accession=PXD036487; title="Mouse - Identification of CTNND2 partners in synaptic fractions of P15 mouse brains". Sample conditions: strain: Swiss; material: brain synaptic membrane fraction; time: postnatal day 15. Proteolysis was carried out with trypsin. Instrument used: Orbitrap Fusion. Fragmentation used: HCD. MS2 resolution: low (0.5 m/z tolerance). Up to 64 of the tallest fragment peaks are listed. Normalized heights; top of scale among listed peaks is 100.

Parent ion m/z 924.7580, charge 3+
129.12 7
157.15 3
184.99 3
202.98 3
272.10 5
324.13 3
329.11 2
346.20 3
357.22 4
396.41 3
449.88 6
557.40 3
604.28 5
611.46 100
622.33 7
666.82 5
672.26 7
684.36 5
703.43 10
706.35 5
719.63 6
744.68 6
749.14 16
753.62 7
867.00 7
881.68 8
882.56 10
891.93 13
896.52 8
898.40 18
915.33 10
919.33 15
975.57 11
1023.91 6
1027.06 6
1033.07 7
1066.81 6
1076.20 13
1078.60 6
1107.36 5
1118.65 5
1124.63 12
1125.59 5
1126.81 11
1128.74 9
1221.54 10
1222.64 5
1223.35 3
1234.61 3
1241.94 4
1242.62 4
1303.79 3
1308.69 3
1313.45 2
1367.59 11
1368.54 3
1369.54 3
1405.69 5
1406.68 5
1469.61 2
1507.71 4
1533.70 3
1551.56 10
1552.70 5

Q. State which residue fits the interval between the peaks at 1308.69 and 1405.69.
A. gap=97.00; residue=proline (P); residue mass=97.05

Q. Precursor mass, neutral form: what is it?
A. Evaluating 3 × (m/z − 1.00728) gives 2771.252 Da.

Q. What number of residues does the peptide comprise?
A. Residue count: 27.

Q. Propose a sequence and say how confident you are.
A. DSSCQTSNSVEKTPSPPEPEPAGTAQK, very strong

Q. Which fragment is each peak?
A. 346.20 = y3, 672.26 = y7, 898.40 = y9, 449.88 = y9++, 1124.63 = y11, 1221.54 = y12, 611.46 = y12++, 1308.69 = y13, 1405.69 = y14, 703.43 = y14++, 882.56 = y17++, 975.57 = y19++, 1076.20 = y21++, 1126.81 = y22++, 1241.94 = y24++, 202.98 = b2, 622.33 = b6, 1367.59 = b13, 684.36 = b13++, 1551.56 = b15, 1313.45 = b26++, 329.11 = y3-NH3, 557.40 = y6-H2O, 184.99 = b2-H2O, 272.10 = b3-H2O, 604.28 = b6-H2O, 1125.59 = y11 iso1, 1222.64 = y12 iso1, 1368.54 = b13 iso1, 1406.68 = y14 iso1, 1552.70 = b15 iso1